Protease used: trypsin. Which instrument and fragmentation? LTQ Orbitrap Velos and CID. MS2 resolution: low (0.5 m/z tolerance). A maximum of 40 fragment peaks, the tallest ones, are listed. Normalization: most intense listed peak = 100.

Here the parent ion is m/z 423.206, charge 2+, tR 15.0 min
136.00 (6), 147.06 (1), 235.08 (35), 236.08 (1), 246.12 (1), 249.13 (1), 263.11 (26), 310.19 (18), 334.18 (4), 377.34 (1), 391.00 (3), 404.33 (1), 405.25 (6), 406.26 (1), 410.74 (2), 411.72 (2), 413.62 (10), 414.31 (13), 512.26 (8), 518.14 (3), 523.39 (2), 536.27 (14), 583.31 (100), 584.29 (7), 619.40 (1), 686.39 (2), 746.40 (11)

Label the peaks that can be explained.
136.00 Imm-Y | 235.08 a(2) | 263.11 b(2) | 310.19 y(2) | 334.18 b(3) | 414.31 p-H2O^2 | 512.26 y(4) | 518.14 b(5)-H2O | 536.27 b(5) | 583.31 y(5) | 584.29 y(5) isotope | 746.40 y(6)

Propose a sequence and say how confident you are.
1. VYASDYK [99%]